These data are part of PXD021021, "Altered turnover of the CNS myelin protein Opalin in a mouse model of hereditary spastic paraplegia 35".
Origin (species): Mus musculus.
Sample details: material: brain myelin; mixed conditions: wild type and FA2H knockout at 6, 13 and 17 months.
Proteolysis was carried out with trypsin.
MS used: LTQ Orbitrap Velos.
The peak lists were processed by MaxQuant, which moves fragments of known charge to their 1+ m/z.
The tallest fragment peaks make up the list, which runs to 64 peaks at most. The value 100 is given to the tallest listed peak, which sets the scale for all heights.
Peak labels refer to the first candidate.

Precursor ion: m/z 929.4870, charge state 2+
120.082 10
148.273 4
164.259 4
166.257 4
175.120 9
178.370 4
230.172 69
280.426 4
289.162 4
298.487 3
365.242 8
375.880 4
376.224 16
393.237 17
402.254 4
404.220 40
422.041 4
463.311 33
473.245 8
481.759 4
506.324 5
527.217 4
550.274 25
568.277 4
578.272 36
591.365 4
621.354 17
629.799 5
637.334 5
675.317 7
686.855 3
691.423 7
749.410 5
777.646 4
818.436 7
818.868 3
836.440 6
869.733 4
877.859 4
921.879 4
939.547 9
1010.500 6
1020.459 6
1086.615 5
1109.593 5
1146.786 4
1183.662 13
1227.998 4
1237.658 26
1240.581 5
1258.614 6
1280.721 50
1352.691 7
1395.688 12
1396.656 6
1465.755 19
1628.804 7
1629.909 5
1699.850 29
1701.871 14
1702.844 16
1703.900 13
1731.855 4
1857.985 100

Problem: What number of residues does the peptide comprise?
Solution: The peptide has 14 residues.

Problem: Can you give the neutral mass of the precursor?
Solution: Applying (m/z − 1.00728) × 2 yields 1856.959 Da.

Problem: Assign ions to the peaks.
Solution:
  175.120 y(1)+
  289.162 y(3)+
  402.254 y(4)+
  1109.593 y(10)+
  1237.658 y(11)+
  1352.691 y(12)+
  1465.755 y(13)+
  393.237 b(1)+
  506.324 b(2)+
  621.354 b(3)+
  749.410 b(4)+
  836.440 b(5)+
  1010.500 b(6)+
  1258.614 b(8)+
  818.436 b(5)-H2O+
  1240.581 b(8)-H2O+
  365.242 a(1)+
  1857.985 parent+
  120.082 imm F
  230.172 intact tag

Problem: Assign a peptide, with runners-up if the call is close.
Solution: {"(+229.16)-YLDQSC(+71.04)FTVVLGGR": "high, 99%"}

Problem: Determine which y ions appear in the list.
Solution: y1, y3, y4, y10, y11, y12 and y13.

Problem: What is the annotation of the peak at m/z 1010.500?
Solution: The identity of the m/z 1010.500 peak is b(6)+: the first 6 residues (YLDQSC), charge 1+.

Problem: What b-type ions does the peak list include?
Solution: b1, b2, b3, b4, b5, b6 and b8.